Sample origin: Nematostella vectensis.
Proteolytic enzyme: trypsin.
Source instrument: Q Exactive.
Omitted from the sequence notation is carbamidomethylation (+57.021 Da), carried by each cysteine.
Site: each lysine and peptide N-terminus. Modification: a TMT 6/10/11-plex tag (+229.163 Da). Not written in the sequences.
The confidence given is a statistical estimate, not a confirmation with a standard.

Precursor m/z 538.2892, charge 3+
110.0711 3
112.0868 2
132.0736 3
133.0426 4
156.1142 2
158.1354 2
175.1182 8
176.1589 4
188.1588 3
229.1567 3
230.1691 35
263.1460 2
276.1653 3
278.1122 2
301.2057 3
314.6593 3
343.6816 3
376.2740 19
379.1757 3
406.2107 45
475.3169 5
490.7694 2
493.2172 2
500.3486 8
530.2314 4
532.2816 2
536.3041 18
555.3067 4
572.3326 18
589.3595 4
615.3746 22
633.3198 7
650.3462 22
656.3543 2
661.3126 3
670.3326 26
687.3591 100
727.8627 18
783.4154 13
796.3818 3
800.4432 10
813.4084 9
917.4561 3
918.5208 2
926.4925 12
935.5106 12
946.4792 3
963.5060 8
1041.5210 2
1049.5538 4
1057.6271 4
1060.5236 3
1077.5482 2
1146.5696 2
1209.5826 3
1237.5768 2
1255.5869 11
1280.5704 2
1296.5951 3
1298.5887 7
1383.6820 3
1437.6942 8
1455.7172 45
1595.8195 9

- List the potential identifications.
  1) ARDDLYNCK	99%

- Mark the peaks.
  R-NH3 immonium at 112.0868 | C(cam) immonium at 133.0426 | b2++ at 229.1567 | intact tag at 230.1691 | int(YN) at 278.1122 | b1 at 301.2057 | y1 at 376.2740 | prec-H2O+++ at 532.2816 | y2 at 536.3041 | b3-NH3 at 555.3067 | b3 at 572.3326 | y3-NH3 at 633.3198 | y3 at 650.3462 | b4-NH3 at 670.3326 | b4 at 687.3591 | b5-NH3 at 783.4154 | y4-NH3 at 796.3818 | b5 at 800.4432 | y4 at 813.4084 | y5 at 926.4925 | a6 at 935.5106 | b6-NH3 at 946.4792 | b6 at 963.5060 | y6 at 1041.5210 | a7 at 1049.5538 | b7-NH3 at 1060.5236 | b7 at 1077.5482 | a8 at 1209.5826 | b8 at 1237.5768

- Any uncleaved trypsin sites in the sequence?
  Total missed: 1 (after R2).

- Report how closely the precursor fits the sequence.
  Error +0.8 ppm vs. calculated m/z 538.2888.